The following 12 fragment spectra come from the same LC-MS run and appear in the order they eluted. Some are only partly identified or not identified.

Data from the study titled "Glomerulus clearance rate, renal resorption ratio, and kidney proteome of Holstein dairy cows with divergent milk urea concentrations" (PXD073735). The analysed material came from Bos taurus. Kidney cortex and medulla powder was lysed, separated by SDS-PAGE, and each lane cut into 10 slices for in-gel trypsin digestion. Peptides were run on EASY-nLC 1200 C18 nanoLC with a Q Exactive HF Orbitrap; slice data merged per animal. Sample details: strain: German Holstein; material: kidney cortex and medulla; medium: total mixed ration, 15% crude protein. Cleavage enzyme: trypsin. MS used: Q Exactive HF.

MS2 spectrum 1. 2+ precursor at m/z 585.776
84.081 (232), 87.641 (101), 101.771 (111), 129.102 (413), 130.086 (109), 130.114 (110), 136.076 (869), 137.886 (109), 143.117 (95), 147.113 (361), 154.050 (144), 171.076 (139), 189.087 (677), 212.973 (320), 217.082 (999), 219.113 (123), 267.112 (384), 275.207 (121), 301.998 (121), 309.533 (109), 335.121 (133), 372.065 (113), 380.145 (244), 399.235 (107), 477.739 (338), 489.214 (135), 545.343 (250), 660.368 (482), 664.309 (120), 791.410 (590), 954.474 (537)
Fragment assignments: y1 +K at 147.113, y2 +K at 275.207, y5 +GNV at 545.343, y6 +D at 660.368, y7 +M at 791.410, y8 +Y at 954.474, y8^2 at 477.739, b2 +SE at 217.082, b3 +Y at 380.145, y1-H2O at 129.102, y1-NH3 at 130.086, a2 at 189.087, internal GNVK at 399.235, immonium K-NH3 at 84.081, immonium Y at 136.076
Best hit: SEYMDGNVKK
Estimated confidence: 99%
Competing matches: nothing close
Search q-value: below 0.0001
Protein: Aminopeptidase N (ANPEP, P79098)
Location: 193-202
Stretches of unproven order: S1-E2, G6-V8

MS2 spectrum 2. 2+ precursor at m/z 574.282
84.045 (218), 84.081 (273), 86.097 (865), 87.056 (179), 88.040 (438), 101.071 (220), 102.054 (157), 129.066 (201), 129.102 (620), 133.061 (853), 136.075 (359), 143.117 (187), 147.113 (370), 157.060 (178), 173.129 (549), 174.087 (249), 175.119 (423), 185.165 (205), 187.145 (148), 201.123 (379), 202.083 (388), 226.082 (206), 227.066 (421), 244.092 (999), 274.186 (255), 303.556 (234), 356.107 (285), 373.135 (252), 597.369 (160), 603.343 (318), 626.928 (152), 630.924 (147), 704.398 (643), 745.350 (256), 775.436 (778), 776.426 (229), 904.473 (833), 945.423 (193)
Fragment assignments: y1 +R at 175.119, y2 +V at 274.186, y5 +SLE at 603.343, y6 +T at 704.398, y7 +A at 775.436, y8 +E at 904.473, b2 +DQ at 244.092, b3 +E at 373.135, b7 at 745.350, b2-H2O at 226.082, b2-NH3 at 227.066, b3-NH3 at 356.107, a1 at 88.040, internal SL-CO at 173.129, internal SL at 201.123, immonium E-H2O at 84.045, immonium L/I at 86.097, immonium Q at 101.071, immonium E at 102.054
Best hit: DQEATSLEVR
Estimated confidence: 99%
Competing matches: nothing close
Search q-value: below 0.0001
Protein: GRIP and coiled-coil domain containing 2 (GCC2, E1BB16)
Location: 676-685
Stretches of unproven order: D1-Q2, S6-L7

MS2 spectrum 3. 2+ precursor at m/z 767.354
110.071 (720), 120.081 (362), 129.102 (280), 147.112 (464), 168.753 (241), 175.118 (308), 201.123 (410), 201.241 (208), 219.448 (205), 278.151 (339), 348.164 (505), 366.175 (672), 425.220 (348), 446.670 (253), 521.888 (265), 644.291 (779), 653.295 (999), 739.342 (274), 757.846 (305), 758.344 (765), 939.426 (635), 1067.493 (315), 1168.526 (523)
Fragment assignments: y1 +K at 147.112, y2 +M at 278.151, y3 +F at 425.220, y6 +NAE at 739.342, y8 +AE at 939.426, y10 +TQ at 1168.526, y11^2 +H at 653.295, b3 +EVH at 366.175, y1-H2O at 129.102, y11-H2O^2 at 644.291, b3-H2O at 348.164, a2 at 201.123, parent-H2O^2 at 758.344, immonium H at 110.071, immonium F at 120.081
Best hit: EVHTQAENAEFMK
Estimated confidence: 99%
Competing matches: nothing close
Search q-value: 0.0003
Protein: Heme oxygenase 1 (HMOX1, Q5E9F2)
Location: 24-36
Stretches of unproven order: E1-V2, T4-Q5, A6-E7, N8-E10

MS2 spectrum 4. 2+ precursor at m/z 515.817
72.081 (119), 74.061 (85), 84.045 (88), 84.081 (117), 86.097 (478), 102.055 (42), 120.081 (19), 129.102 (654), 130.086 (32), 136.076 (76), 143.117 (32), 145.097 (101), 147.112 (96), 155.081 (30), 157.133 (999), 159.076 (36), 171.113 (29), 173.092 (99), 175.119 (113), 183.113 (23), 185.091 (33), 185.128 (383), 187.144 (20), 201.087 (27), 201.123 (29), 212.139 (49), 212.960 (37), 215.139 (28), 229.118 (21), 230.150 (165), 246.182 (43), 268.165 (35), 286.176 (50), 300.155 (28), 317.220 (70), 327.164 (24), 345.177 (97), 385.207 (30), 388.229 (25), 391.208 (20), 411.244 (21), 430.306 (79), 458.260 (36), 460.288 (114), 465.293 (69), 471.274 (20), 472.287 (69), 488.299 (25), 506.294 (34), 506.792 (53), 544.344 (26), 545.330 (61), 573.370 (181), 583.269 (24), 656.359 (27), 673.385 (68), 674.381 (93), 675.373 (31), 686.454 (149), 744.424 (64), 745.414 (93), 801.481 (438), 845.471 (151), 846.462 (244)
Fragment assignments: y1 +R at 175.119, y4 +TAI at 460.288, y5 +I at 573.370, y6 +I at 686.454, y7 +D at 801.481, y8^2 +K at 465.293, b2 +TK at 230.150, b3 +D at 345.177, b4 +I at 458.260, b5^2 +I at 286.176, b2-H2O at 212.139, b3-H2O at 327.164, a1 at 74.061, immonium K-NH3 at 84.081, immonium L/I at 86.097
Best hit: TKDIITAIR
Estimated confidence: 99%
Competing matches: nothing close
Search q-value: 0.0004
Protein: 4-hydroxyphenylpyruvate dioxygenase (HPD, Q5EA20)
Location: 271-279
Stretches of unproven order: T6-I8

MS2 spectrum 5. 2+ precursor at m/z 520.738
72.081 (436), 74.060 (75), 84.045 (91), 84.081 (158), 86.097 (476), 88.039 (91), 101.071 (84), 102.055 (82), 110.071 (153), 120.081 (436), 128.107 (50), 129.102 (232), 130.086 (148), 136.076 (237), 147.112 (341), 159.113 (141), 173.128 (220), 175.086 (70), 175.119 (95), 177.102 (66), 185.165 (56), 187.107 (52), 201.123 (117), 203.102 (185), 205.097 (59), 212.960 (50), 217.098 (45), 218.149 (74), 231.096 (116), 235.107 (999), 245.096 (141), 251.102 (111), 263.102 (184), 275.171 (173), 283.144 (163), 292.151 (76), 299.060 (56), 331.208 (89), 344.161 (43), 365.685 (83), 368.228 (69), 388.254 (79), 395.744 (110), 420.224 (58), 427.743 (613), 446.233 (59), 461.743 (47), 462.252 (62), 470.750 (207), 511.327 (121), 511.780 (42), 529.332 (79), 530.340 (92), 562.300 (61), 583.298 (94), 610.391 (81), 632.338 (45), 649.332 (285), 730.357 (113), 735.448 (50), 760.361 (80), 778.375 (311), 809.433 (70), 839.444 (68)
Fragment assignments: y1 +K at 147.112, y2 +A at 218.149, y3 +G at 275.171, y4 +L at 388.254, y5 +C(+71.04) at 562.300, y6 +S at 649.332, y7 +E at 778.375, b2 +DF at 263.102, y1-H2O at 129.102, y1-NH3 at 130.086, y2-NH3 at 201.123, y7-H2O at 760.361, a1 at 88.039, a2 at 235.107, immonium E-H2O at 84.045, immonium K-NH3 at 84.081, immonium L/I at 86.097, immonium E at 102.055, immonium F at 120.081
Best hit: DFESC(+71.04)LGAK
Estimated confidence: 99%
Competing matches: nothing close
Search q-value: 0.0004
Protein: Cytoplasmic aconitate hydratase (ACO1, Q0VCU1)
Location: 388-396
Stretches of unproven order: D1-F2

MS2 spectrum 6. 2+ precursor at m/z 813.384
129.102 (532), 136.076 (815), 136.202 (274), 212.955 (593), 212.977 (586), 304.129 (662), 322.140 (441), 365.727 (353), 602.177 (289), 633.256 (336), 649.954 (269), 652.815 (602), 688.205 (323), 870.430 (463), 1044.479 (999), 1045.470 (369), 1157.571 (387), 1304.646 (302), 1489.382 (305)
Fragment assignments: y7 at 870.430, y8 +C(+71.04) at 1044.479, y9 +I at 1157.571, y10 +F at 1304.646, y10^2 at 652.815, b3 +ASY at 322.140, b10^2 at 633.256, y1-H2O at 129.102, b3-H2O at 304.129, immonium Y at 136.076
Best hit: ASYFIC(+71.04)HDQETIK
Estimated confidence: 90%
Competing matches: nothing close
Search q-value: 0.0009
Protein: PGM2 protein (PGM2, A6QQ11)
Location: 494-506
Stretches of unproven order: A1-Y3, H7-E10, T11-K13

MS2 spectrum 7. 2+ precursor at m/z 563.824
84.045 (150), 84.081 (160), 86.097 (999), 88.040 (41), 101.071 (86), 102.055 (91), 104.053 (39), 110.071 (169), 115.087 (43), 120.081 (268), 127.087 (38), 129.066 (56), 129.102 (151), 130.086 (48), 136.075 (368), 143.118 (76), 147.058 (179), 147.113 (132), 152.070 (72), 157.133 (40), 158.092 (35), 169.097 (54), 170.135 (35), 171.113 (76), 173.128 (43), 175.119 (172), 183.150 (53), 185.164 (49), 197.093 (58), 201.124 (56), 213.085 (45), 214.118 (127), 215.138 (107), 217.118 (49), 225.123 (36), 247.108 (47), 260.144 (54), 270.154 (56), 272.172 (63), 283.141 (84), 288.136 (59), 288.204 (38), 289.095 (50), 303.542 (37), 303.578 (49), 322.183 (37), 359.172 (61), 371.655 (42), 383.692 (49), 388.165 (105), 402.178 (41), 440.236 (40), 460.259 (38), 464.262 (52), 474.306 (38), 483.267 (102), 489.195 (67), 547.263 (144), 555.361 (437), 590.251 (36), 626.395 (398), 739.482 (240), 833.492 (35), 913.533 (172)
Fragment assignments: y1 +R at 175.119, y2 +I at 288.204, y5 +PGL at 555.361, y6 +A at 626.395, y7 +L at 739.482, y8 +C(+71.04) at 913.533, b2 +VN at 214.118, b3 +C(+71.04) at 388.165, y1-NH3 at 158.092, b2-NH3 at 197.093, internal GL-CO at 143.118, internal AP at 169.097, internal GL at 171.113, internal C(+71.04)L-CO at 260.144, internal C(+71.04)L at 288.136, internal NC(+71.04) at 289.095, internal C(+71.04)LA at 359.172, internal NC(+71.04)L at 402.178, immonium L/I at 86.097
Best hit: VNC(+71.04)LAPGLIR
Estimated confidence: 99%
Competing matches: nothing close
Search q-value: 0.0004
Protein: Dehydrogenase/reductase SDR family member 4 (DHRS4, Q8SPU8)
Location: 208-217
Stretches of unproven order: V1-N2, P6-L8

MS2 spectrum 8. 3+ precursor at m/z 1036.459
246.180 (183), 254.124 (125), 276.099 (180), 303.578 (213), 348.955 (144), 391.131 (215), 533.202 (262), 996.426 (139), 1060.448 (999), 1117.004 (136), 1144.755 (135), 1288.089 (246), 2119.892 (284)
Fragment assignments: y2 +VK at 246.180, y19 at 2119.892, y19^2 at 1060.448, y20^2 +I at 1117.004, y23^2 +IQT at 1288.089, b2 +M(+15.99)Q at 276.099, b3 +D at 391.131, b5 +AA at 533.202
Best hit: M(+15.99)QDAAIQTIPSC(+71.04)GSFDGDQQDHNLSDVK
Estimated confidence: 60%
Competing matches: nothing close

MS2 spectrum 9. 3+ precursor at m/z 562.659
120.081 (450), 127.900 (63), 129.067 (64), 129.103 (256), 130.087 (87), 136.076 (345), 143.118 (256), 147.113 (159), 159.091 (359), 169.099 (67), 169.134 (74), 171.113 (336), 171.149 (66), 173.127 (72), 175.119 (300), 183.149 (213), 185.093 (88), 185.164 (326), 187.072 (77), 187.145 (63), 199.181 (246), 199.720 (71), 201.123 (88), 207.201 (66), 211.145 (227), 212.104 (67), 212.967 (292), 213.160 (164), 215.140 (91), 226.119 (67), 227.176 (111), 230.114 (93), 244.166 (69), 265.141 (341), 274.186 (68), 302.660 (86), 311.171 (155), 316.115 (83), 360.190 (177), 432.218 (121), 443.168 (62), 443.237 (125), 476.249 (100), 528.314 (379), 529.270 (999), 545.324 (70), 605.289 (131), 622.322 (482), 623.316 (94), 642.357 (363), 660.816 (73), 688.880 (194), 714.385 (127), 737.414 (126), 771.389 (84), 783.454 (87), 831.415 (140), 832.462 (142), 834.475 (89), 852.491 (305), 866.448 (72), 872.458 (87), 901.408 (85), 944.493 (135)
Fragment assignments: y1 +R at 175.119, y4 +GAE at 432.218, y5 +P at 529.270, y5^2 at 265.141, y6 +L at 642.357, y8 +PL at 852.491, y13^2 at 688.880, y14^2 +P at 737.414, b2 +VL at 213.160, b8 at 834.475, a2 at 185.164, internal PGA at 226.119, internal PPPTTQ at 622.322
Best hit: VLPPPTTQPLLPGAER
Estimated confidence: 90%
Competing matches: nothing close
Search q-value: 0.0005
Protein: Rho guanine nucleotide exchange factor 37 (ARHGEF37, F1MJ96)
Location: 481-496
Stretches of unproven order: V1-L2, P4-Q8, P9-L10, G13-E15

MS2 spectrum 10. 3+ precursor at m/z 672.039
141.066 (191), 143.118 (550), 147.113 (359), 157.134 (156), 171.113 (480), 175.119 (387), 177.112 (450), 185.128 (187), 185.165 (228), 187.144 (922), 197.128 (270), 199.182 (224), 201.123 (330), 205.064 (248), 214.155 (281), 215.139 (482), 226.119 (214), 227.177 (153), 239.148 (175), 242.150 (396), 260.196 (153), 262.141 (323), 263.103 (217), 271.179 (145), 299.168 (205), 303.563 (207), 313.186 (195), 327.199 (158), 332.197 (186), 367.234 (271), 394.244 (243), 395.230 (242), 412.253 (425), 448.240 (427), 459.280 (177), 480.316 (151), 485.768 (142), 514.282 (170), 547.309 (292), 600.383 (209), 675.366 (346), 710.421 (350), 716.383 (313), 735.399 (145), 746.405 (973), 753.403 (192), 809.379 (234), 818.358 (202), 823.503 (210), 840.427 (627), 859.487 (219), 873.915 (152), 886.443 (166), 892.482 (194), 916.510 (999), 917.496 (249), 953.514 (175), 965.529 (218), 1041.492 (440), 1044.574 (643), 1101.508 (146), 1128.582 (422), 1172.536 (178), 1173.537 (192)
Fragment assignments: y1 +K at 147.113, y2 +D at 262.141, y4 +SV at 448.240, y5 +V at 547.309, y6 +Q at 675.366, y7 +A at 746.405, y8 +I at 859.487, y9 +G at 916.510, y11 +GA at 1044.574, b2 +QL at 242.150, b3 +A at 313.186, b4 +V at 412.253, b8 at 710.421, b9 +L at 823.503, y10-NH3^2 at 485.768, b4-H2O at 394.244, b4-NH3 at 395.230, b10-NH3 at 953.514, a2 at 214.155
Best hit: QLAVLGAGLM(+15.99)GAGIAQVSVDK
Estimated confidence: 99%
Competing matches: nothing close
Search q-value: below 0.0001
Protein: enoyl-CoA hydratase (HADHA, A0A3Q1NDR1)
Location: 370-390
Stretches of unproven order: Q1-L2, L5-G8, G11-A12, S18-V19

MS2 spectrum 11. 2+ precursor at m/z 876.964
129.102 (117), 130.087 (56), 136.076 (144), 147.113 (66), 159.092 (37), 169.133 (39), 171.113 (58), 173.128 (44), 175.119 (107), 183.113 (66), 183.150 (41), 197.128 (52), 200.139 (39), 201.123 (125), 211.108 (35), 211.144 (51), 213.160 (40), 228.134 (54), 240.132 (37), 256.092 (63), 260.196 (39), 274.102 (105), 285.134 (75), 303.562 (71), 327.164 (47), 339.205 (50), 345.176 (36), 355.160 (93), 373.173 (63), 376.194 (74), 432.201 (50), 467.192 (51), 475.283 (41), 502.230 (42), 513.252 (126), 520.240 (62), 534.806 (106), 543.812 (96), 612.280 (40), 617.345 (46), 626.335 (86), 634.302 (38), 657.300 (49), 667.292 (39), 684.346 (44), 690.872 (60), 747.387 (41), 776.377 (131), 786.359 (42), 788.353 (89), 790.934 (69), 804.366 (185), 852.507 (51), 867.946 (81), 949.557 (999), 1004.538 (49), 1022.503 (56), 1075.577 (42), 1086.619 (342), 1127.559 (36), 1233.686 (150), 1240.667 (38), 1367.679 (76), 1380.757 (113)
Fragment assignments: y1 +R at 175.119, y4 +GSG at 376.194, y5 +H at 513.252, y6 +I at 626.335, y8 +LL at 852.507, y9 +P at 949.557, y9^2 at 475.283, y10 +H at 1086.619, y10^2 at 543.812, y11 +F at 1233.686, y11^2 at 617.345, y12 +F at 1380.757, y12^2 at 690.872, y14^2 +TV at 790.934, b3 +GDT at 274.102, b4 +V at 373.173, b5 +F at 520.240, b7 +FH at 804.366, b11 at 1240.667, y10-H2O^2 at 534.806, b3-H2O at 256.092, b4-H2O at 355.160, b5-H2O at 502.230, b7-H2O at 786.359, a4 at 345.176, a7 at 776.377, parent-H2O^2 at 867.946, internal TV-CO at 173.128, internal TV-H2O at 183.113, internal PL-CO at 183.150, internal TV at 201.123, internal PL at 211.144, internal FH at 285.134, internal FFH at 432.201
Best hit: GDTVFFHPLLIHGSGR
Estimated confidence: 99%
Competing matches: nothing close
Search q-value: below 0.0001
Stretches of unproven order: G1-D2, G13-G15

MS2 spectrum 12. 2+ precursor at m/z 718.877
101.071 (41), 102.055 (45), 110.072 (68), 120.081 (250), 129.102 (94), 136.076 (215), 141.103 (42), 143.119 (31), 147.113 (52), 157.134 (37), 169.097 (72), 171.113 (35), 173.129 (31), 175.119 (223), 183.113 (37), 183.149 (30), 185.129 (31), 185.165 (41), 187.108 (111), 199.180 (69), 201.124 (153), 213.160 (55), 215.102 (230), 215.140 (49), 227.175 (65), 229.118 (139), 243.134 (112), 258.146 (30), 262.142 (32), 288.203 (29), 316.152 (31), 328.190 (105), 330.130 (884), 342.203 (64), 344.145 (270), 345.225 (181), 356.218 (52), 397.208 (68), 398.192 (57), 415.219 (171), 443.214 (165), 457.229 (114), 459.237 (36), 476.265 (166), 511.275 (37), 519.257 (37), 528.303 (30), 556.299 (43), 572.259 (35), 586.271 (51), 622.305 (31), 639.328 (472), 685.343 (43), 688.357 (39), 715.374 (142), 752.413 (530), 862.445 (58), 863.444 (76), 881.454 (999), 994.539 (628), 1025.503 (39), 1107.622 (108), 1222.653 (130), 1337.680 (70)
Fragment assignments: y1 +R at 175.119, y2 +I at 288.203, y3 +G at 345.225, y4 +M at 476.265, y5 +Y at 639.328, y6 +L at 752.413, y7 +E at 881.454, y8 +L at 994.539, y9 +L at 1107.622, y10 +D at 1222.653, y11 +D at 1337.680, b2 +VD at 215.102, b3 +D at 330.130, b4 +L at 443.214, b5 +L at 556.299, b6 +E at 685.343, y4-NH3 at 459.237, y5-NH3 at 622.305, y7-H2O at 863.444, a2 at 187.108, a4 at 415.219, a5 at 528.303, internal GI-CO at 143.119, internal GI at 171.113, internal LL-CO at 199.180, internal DL-CO at 201.124, internal LE-CO at 215.140, internal LL at 227.175, internal DL at 229.118, internal LE at 243.134, internal DLL at 342.203, internal DDL at 344.145, internal LLE at 356.218, internal DDLL at 457.229, immonium E at 102.055, immonium Y at 136.076
Best hit: VDDLLELYMGIR
Estimated confidence: 99%
Competing matches: nothing close
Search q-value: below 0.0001
Protein: PDZ domain-containing protein GIPC2 (GIPC2, Q1JQD4)
Location: 250-261
Stretches of unproven order: none